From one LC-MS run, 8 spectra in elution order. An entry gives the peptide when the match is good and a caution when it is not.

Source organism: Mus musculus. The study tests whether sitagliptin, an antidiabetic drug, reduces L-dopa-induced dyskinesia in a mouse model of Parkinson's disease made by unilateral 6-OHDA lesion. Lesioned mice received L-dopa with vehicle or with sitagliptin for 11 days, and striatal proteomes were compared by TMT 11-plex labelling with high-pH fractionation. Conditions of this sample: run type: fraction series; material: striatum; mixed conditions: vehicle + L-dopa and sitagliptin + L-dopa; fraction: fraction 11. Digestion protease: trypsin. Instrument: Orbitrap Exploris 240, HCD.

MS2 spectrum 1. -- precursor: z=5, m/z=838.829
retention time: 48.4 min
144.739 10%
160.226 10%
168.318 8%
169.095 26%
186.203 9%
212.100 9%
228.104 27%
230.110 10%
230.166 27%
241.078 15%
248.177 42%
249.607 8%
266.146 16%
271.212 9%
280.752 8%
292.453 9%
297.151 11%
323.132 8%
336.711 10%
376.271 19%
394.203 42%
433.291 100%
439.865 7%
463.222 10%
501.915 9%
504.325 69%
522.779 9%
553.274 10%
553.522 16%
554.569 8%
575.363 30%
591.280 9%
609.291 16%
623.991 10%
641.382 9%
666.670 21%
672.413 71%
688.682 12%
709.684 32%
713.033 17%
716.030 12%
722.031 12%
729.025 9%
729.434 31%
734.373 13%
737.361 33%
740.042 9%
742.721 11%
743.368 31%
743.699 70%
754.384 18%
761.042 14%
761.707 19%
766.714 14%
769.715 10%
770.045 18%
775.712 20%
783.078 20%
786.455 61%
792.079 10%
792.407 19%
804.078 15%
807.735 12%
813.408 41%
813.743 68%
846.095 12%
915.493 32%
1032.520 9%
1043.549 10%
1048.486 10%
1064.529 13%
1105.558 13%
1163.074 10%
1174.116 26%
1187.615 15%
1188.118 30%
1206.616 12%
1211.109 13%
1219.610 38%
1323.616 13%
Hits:
  (+229.16)-AGPAWMVTRSEGHEEK(+229.16)PLPPAQ(+0.98)SQTQEGGPAAGK(+229.16) at M+2 (less likely)
  (+229.16)-AGPAWMVTRSEGHEEK(+229.16)PLPPAQSQ(+0.98)TQEGGPAAGK(+229.16) at M+2 (less likely)
  (+229.16)-AGPAWMVTRSEGHEEK(+229.16)PLPPAQSQTQEGGPAAGK(+229.16) at M+3 (less likely)
  (+229.16)-AGPAWMVTRSEGHEEK(+229.16)PLPPAQSQTQ(+0.98)EGGPAAGK(+229.16) at M+2 (less likely)
Ions assigned (top candidate): internal GGP at 212.10 | cleaved tag at 230.17 | internal PPA at 266.15 | internal GPAA at 297.15 | y5(2+) at 336.71 | y1 at 376.27 | y2 at 433.29 | y3 at 504.33 | y4 at 575.36 | y5 at 672.41 | y6 at 729.43 | y7 at 786.46 | y8 at 915.49

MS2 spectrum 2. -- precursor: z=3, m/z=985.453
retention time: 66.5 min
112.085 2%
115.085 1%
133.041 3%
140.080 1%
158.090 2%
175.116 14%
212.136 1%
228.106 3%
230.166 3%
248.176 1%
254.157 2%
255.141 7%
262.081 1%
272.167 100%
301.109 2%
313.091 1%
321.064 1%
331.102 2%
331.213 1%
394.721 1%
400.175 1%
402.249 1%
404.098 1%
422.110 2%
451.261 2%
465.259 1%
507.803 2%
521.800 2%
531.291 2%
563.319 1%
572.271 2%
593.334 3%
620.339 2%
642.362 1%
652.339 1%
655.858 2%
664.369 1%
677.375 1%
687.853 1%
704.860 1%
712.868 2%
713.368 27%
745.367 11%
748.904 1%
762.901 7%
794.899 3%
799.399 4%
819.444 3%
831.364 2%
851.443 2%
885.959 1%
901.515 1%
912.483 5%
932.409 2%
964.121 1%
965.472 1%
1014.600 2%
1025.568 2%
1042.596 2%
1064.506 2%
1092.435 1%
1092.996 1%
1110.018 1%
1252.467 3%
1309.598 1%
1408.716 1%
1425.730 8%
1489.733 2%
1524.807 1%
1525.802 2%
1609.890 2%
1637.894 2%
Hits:
  (+229.16)-TAERELLM(+15.99)NADVIC(+57.02)C(+57.02)TC(+57.02)VGAGDPR at M+1 (almost certain)
Chemical formula: C116[13C]4H202N35[15N]O42S4
Calculated monoisotopic mass: 2952.3765 Da
Explained intensity: 71%
Ions assigned: immonium R-NH3 at 112.09 | immonium C(cam) at 133.04 | y1-NH3 at 158.09 | y1 at 175.12 | cleaved tag at 230.17 | y2-H2O at 254.16 | y2-NH3 at 255.14 | internal M(+15.99)N at 262.08 | y2 at 272.17 | internal NAD at 301.11 | internal C(+57.02)C(+57.02) at 321.06 | b1 at 331.21 | internal NADV at 400.18 | b2 at 402.25 | internal C(+57.02)C(+57.02)T-H2O at 404.10 | internal C(+57.02)C(+57.02)T at 422.11 | b6(2+) at 465.26 | b7(2+) at 521.80 | b3 at 531.29 | y6 at 572.27 | b9(2+) at 652.34 | b10(2+) at 687.85 | b11(2+) at 745.37 | b12(2+) at 794.90 | b5-NH3 at 799.40 | y8 at 831.36 | b13(2+) at 851.44 | b6-NH3 at 912.48 | y9 at 932.41 | a7 at 1014.60 | b7-NH3 at 1025.57 | b7 at 1042.60 | y10 at 1092.44 | y11 at 1252.47 | b11-CH4SO at 1425.73 | b11 at 1489.73 | b12-CH4SO at 1524.81 | b12-CH4SO isotope at 1525.80

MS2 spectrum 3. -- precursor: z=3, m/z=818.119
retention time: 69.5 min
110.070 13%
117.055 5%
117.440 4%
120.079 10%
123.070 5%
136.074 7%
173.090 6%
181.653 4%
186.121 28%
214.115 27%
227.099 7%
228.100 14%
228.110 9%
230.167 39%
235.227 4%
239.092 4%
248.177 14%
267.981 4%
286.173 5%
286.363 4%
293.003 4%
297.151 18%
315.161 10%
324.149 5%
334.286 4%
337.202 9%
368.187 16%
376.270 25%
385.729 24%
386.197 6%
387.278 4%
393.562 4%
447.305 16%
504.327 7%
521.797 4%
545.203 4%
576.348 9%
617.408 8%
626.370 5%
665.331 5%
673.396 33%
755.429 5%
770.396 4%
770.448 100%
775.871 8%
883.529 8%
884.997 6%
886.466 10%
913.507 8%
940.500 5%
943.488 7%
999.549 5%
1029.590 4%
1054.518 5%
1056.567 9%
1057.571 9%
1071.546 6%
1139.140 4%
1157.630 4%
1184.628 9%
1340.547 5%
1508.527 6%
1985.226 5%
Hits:
  NVTAIQGPGGK(+229.16)WMIPPEAK(+229.16) (almost certain)
Chemical formula: C106[13C]8H184N26[15N]2O29S
Calculated monoisotopic mass: 2451.3714 Da
Explained intensity: 63%
Ions assigned: internal TA at 173.09 | a2 at 186.12 | b2 at 214.12 | internal PE at 227.10 | cleaved tag at 230.17 | internal TAI at 286.17 | b3-H2O at 297.15 | b3 at 315.16 | internal PPE at 324.15 | y4(2+) at 337.20 | b4-H2O at 368.19 | y1 at 376.27 | y5(2+) at 385.73 | b4 at 386.20 | y2 at 447.31 | y3 at 576.35 | y4 at 673.40 | internal PGGK(+229.16)W at 755.43 | y5 at 770.45 | y6 at 883.53 | y12(2+) at 885.00 | internal PGGK(+229.16)WM at 886.47 | y13(2+) at 913.51

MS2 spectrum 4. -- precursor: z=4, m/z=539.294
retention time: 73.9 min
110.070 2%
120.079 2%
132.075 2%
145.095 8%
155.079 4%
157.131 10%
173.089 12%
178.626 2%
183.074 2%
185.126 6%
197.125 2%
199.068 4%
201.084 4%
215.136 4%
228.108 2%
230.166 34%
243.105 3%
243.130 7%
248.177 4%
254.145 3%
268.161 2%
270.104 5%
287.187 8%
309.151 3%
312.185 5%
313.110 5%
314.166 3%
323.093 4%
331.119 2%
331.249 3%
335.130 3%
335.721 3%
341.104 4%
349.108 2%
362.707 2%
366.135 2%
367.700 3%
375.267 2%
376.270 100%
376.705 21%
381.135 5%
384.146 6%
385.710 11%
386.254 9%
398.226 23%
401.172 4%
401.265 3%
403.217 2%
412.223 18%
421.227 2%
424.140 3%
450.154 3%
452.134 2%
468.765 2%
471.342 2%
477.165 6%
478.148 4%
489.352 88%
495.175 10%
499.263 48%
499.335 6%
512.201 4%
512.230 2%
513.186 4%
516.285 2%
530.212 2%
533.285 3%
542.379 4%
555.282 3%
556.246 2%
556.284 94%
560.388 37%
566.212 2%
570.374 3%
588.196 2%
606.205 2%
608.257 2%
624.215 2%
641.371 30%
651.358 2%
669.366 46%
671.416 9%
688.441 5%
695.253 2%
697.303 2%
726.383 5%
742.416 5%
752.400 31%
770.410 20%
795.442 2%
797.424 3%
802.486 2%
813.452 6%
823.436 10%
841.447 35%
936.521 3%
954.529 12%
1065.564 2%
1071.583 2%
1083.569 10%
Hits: none found

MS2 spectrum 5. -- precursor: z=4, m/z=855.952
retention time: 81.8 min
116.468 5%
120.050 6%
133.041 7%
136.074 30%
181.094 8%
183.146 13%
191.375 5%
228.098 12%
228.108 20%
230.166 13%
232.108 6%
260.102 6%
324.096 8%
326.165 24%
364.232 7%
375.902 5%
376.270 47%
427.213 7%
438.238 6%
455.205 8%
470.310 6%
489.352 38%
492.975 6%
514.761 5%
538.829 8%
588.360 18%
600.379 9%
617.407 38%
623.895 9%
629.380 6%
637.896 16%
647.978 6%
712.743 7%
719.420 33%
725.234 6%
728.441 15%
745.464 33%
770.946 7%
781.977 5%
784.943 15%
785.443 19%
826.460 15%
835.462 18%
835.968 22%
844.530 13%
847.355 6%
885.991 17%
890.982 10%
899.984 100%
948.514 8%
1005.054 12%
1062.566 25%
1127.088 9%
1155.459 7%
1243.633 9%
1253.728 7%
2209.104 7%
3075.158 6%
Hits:
  (+229.16)-K(+229.16)RGFEVVYMTEPIDEYC(+57.02)VQQLK(+229.16) at M+1 (almost certain)
Chemical formula: C146[13C]12H250N33[15N]3O43S2
Calculated monoisotopic mass: 3418.8238 Da
Explained intensity: 75%
Ions assigned: immonium C(cam) at 133.04 | immonium Y at 136.07 | cleaved tag at 230.17 | internal C(+57.02)V-CO at 232.11 | internal C(+57.02)V at 260.10 | internal YC(+57.02) at 324.10 | internal PID at 326.17 | y1 at 376.27 | internal EPID at 455.21 | y2 at 489.35 | b5(2+) at 538.83 | b6(2+) at 588.36 | y3-NH3 at 600.38 | y3 at 617.41 | b7-NH3(2+) at 629.38 | b7(2+) at 637.90 | b8(2+) at 719.42 | y4-NH3 at 728.44 | y4 at 745.46 | b9(2+) at 784.94 | b9(2+) isotope at 785.44 | b10-H2O(2+) at 826.46 | b10(2+) at 835.46 | b10(2+) isotope at 835.97 | y5 at 844.53 | b11-H2O(2+) at 890.98 | b11(2+) at 899.98 | b12(2+) at 948.51 | b13(2+) at 1005.05 | b14(2+) at 1062.57 | b15(2+) at 1127.09

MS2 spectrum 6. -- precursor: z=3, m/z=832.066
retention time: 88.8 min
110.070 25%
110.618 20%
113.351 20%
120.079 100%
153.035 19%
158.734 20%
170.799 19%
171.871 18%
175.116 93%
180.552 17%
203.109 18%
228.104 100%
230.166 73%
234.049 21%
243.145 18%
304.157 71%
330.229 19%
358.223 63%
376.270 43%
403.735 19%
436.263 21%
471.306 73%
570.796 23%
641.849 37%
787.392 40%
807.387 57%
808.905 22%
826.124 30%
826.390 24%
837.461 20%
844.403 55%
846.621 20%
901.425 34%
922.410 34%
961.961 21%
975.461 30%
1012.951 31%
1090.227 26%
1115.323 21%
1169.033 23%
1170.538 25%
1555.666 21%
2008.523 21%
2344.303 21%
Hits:
  (+229.16)-QLPFRGD(-18.01)DGIFDDNFIEER (about even)
  (+229.16)-QLPFRGDD(-18.01)GIFDDNFIEER (about even)
Ions assigned (top candidate): immonium F at 120.08 | y1 at 175.12 | cleaved tag at 230.17 | y2 at 304.16 | a1 at 330.23 | b1 at 358.22 | b5(2+) at 436.26 | b2 at 471.31 | b8(2+) at 570.80 | y6 at 807.39 | precursor-NH3(3+) at 826.39 | b13(2+) at 844.40 | b14(2+) at 901.43 | y7 at 922.41

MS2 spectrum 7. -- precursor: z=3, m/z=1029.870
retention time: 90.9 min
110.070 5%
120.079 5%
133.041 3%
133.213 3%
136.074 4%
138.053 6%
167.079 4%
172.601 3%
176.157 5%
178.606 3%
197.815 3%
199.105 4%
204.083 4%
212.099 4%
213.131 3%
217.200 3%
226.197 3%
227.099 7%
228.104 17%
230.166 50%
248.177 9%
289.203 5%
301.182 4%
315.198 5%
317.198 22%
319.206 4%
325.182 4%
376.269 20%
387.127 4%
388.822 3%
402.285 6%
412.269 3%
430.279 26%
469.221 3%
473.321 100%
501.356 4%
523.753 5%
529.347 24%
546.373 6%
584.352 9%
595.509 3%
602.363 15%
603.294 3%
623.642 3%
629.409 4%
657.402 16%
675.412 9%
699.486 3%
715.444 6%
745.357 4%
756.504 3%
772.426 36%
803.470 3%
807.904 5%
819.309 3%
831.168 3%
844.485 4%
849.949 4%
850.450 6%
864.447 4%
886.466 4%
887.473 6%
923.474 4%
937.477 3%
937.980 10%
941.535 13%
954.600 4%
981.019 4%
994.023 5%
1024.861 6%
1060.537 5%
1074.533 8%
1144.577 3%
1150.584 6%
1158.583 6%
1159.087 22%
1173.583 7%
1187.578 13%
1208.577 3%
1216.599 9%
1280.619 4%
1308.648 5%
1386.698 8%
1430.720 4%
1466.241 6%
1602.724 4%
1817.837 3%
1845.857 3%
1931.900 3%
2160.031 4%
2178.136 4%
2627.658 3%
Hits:
  (+229.16)-SLVQN(+0.98)NC(+57.02)LSRPNIFLC(+57.02)PEIEPK(+229.16) (almost certain)
Chemical formula: C130[13C]8H225N33[15N]2O40S2
Calculated monoisotopic mass: 3086.6299 Da
Explained intensity: 57%
Ions assigned: immonium F at 120.08 | immonium C(cam) at 133.04 | internal PE-CO at 199.11 | internal PN at 212.10 | internal PE at 227.10 | cleaved tag at 230.17 | a1 at 289.20 | b1 at 317.20 | internal PNI at 325.18 | y1 at 376.27 | internal C(+57.02)PE at 387.13 | a2 at 402.29 | b2-H2O at 412.27 | b2 at 430.28 | internal PEIE at 469.22 | y2 at 473.32 | a3 at 501.36 | b3 at 529.35 | y3-H2O at 584.35 | y3 at 602.36 | a4 at 629.41 | b4 at 657.40 | y4 at 715.44 | internal PNIFLC(+57.02) at 745.36 | b5 at 772.43 | y5 at 844.49 | b6 at 886.47 | b14(2+) at 937.48 | y6 at 941.54 | b15(2+) at 994.02 | y17(2+) at 1158.58

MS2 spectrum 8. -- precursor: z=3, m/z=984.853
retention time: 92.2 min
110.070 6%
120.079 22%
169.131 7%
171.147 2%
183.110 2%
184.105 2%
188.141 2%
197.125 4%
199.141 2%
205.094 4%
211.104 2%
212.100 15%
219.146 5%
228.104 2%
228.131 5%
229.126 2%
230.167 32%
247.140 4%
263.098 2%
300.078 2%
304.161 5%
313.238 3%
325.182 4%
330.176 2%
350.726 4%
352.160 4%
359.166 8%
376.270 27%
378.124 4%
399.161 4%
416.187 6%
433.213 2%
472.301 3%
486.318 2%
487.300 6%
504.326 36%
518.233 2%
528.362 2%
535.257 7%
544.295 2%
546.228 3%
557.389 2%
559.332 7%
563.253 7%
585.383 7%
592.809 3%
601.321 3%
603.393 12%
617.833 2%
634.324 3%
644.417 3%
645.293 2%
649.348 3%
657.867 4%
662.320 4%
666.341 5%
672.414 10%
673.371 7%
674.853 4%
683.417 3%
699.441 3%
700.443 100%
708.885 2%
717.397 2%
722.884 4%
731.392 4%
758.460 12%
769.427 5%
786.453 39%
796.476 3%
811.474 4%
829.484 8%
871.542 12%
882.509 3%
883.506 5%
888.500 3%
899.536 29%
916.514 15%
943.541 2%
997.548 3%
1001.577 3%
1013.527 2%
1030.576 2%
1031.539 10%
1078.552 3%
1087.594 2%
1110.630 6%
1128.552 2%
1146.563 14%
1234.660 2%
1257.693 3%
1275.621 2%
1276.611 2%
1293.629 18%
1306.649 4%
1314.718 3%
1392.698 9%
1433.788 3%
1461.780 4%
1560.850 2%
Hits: no confident match